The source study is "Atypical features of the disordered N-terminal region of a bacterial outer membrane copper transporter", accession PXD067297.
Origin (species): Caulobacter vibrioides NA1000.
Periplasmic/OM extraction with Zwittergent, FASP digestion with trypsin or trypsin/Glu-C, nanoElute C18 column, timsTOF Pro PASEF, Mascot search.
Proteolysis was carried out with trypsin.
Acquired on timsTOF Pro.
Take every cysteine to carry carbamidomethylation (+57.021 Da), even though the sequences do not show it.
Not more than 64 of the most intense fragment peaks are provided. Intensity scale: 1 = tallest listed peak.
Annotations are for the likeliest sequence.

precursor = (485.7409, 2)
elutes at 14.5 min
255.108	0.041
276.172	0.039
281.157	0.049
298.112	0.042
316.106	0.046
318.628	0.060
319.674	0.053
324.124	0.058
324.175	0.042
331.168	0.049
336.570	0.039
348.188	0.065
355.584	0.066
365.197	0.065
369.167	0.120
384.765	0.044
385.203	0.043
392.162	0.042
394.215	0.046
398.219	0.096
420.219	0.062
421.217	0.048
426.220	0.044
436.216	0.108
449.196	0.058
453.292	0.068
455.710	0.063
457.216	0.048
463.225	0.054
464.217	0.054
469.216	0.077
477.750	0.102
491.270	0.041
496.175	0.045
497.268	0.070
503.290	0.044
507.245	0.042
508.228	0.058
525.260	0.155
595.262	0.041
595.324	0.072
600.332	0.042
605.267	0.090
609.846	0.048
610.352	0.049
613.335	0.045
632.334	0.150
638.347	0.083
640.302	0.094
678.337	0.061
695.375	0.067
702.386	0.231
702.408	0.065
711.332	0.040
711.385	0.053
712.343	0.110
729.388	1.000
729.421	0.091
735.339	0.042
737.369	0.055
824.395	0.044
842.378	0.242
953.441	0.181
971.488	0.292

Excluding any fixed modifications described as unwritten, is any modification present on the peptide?
No.

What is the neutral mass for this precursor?
It comes to 969.467 Da, via (m/z − 1.00728) × 2.

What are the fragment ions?
640.302 = y6 | 711.332 = y7 +A | 842.378 = y8 +M | 525.260 = b5 | 638.347 = b6 +L | 319.674 = b6++ | 695.375 = b7 +G | 348.188 = b7++ | 507.245 = b5-H2O | 508.228 = b5-NH3 | 678.337 = b7-NH3 | 497.268 = a5 | 610.352 = a6

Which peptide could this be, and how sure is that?
KMAGHLGQE
Chance of being right: 99%
Next best: n/a